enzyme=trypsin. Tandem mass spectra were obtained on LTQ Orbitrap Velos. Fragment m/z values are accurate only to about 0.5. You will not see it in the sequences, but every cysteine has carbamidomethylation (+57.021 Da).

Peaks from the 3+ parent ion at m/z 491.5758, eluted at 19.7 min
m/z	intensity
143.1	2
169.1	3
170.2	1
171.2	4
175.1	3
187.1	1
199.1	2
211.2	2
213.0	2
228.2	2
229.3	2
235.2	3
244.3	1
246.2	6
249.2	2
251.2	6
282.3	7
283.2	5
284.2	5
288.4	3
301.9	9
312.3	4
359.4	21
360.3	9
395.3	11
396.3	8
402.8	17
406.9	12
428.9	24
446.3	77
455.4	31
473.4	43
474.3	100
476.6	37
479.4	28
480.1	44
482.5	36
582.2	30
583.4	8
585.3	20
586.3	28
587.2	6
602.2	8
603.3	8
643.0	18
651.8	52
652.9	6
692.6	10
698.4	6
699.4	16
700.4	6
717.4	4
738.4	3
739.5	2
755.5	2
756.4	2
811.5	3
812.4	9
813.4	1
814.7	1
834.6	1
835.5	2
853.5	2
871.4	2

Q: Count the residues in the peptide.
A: Number of residues: 13.

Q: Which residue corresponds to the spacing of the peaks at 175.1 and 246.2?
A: A difference of 71.1 is observed; it matches alanine (A), residue mass 71.0.

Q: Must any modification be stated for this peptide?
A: None.

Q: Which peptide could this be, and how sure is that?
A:
1. GLPWQSSDQDIAR | 99%

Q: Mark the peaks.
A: 175.1 y1; 246.2 y2; 474.3 y4; 602.2 y5; 301.9 y5²⁺; 717.4 y6; 402.8 y7²⁺; 446.3 y8²⁺; 603.3 y10²⁺; 651.8 y11²⁺; 171.2 b2; 582.2 b5; 871.4 b8; 585.3 y5-NH3; 643.0 y11-H2O²⁺; 738.4 b7-H2O; 359.4 y6²⁺ or y3; 699.4 y12-H2O²⁺ or y6-H2O; 583.4 b5 13C